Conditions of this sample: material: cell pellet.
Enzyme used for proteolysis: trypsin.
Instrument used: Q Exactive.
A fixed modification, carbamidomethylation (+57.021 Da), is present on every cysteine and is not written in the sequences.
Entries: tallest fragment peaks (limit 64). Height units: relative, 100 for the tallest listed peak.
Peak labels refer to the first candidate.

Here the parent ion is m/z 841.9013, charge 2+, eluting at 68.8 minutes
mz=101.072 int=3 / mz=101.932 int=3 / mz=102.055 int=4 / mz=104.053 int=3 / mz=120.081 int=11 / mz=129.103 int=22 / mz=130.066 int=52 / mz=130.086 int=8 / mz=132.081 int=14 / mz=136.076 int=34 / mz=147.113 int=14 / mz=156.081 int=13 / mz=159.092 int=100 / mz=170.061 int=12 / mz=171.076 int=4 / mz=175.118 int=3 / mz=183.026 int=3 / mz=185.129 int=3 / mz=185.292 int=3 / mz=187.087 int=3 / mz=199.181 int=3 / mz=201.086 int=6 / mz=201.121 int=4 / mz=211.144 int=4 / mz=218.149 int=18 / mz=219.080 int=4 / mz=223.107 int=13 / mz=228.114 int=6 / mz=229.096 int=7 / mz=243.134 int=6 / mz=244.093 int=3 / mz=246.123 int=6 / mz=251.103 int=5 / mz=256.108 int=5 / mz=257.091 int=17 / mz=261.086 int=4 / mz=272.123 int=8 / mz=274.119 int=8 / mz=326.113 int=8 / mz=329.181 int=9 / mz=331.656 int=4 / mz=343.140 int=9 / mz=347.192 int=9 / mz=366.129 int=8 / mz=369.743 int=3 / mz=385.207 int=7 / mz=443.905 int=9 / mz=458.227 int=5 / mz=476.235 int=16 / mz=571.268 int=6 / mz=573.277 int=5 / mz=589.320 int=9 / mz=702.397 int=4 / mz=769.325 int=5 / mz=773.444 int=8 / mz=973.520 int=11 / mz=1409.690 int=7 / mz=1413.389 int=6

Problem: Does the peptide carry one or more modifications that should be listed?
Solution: None.

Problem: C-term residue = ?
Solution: K (lysine).

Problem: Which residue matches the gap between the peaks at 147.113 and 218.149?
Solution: The spacing of 71.036 matches alanine (A), whose residue mass is 71.037.

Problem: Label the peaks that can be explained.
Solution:
m/z 102.055: Imm-E
m/z 129.103: y1-H2O
m/z 130.086: y1-NH3
m/z 136.076: Imm-Y
m/z 147.113: y1
m/z 159.092: Imm-W
m/z 185.129: int. AL
m/z 201.086: int. AE
m/z 201.121: y2-NH3
m/z 218.149: y2
m/z 223.107: int. SY-CO
m/z 243.134: int. LE
m/z 246.123: a2
m/z 251.103: int. SY
m/z 256.108: b2-H2O
m/z 272.123: int. AAE
m/z 274.119: b2
m/z 329.181: y3-H2O
m/z 343.140: b3-H2O
m/z 347.192: y3
m/z 366.129: int. SYD
m/z 385.207: int. AEAL
m/z 458.227: y4-H2O
m/z 476.235: y4
m/z 589.320: y5
m/z 702.397: y6
m/z 773.444: y7
m/z 973.520: y9
m/z 1409.690: y13

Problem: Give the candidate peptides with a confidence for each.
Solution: WSSYDAAEALLEEAK (prob. 99%)

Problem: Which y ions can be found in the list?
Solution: y1, y2, y3, y4, y5, y6, y7, y9 and y13.